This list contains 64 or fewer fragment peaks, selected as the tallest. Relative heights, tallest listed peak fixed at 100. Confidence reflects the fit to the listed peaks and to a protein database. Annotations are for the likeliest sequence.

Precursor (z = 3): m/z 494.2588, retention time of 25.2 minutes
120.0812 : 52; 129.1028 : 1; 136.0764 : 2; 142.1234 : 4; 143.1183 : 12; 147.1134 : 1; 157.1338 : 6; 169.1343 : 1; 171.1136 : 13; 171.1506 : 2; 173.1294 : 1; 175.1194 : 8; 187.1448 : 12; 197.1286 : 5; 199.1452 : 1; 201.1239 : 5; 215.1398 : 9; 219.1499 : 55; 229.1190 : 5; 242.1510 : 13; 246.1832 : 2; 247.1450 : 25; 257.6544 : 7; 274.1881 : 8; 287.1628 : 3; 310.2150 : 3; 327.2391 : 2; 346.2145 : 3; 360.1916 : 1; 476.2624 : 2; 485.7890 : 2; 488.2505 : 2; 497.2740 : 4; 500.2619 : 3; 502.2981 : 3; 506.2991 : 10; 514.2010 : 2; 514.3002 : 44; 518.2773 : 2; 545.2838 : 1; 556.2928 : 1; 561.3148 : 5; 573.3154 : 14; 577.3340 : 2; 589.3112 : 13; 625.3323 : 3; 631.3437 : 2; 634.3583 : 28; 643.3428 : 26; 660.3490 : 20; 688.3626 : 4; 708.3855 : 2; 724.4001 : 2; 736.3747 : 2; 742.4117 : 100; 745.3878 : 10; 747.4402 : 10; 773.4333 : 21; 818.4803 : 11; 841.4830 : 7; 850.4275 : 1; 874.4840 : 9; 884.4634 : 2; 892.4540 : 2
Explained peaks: y1 175.1194, y2 274.1881, y4 502.2981, y5 631.3437, y6 688.3626, y7 745.3878, y8 892.4540, b4 518.2773, b5 589.3112, b6 736.3747, b8 850.4275, b4-H2O 500.2619, a5 561.3148, a6 708.3855, precursor-H2O+++ 488.2505, immonium F 120.0812, immonium Y 136.0764
Peptide call: RYPTAFGGELDVR - 99%
Mods: none; Elemental formula: C66H101N19O20; Mass error: +5.1 ppm; Explained intensity: 19%; Residues whose order the peaks leave open: R1-T4, L10-D11

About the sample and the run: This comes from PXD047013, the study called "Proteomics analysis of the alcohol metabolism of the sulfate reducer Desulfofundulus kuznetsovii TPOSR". The material is from Desulfofundulus sp. TPOSR. Enzymatic digestion was performed using trypsin. Recorded with HCD fragmentation (instrument: Orbitrap Exploris 480).